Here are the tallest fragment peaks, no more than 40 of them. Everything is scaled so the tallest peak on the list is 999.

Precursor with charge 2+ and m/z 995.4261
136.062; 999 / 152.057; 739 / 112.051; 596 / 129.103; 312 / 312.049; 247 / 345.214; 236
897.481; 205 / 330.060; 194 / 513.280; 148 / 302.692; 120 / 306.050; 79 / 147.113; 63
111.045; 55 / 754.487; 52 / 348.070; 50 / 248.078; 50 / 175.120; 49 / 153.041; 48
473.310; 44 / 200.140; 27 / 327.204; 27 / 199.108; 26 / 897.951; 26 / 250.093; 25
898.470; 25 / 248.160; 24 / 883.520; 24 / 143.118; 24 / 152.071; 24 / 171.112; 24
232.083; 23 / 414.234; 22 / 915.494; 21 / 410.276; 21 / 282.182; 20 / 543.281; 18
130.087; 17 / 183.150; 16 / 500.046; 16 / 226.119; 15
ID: AVKDES(ph)S(ph)DDEPLAKPTK
How sure: very likely, 90%
Alternative assignments: none
Modifications: phosphorylation on S6 and phosphorylation on S7; Theoretical neutral mass: 1988.8381 Da; Precursor error: -0.2 ppm; Explained intensity: 19%; Cleavages seen: 9 of 16; Source protein: DNA topoisomerase I (NCU09118, V5IQ16); Location: 174-190; Taxon: Neurospora crassa; Observed mass: 1988.838 Da; Residues whose order the peaks leave open: A1-V2, K3-D4, S6-D9, P11-A13
Peak identities:
  147.113 y1
  248.160 y2
  345.214 y3
  473.310 y4
  754.487 y7
  883.520 y8
  171.112 b2
  414.234 b4
  543.281 b5
  129.103 y1-H2O
  130.087 y1-NH3
  327.204 y3-H2O
  282.182 b3-NH3
  143.118 a2

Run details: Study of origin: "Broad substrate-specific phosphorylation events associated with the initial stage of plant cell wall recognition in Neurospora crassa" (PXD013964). The sample is from Neurospora crassa. Sample conditions: strain: FGSC 2489; genotype: wild type; medium: Vogel's salts, pre-grown on 2% sucrose; treatment: glucomannodextrins; dose: 2 mM; time: 2 minute; extract: IMAC phosphopeptide enrichment. The protease here was trypsin. Analysis was carried out on Q Exactive.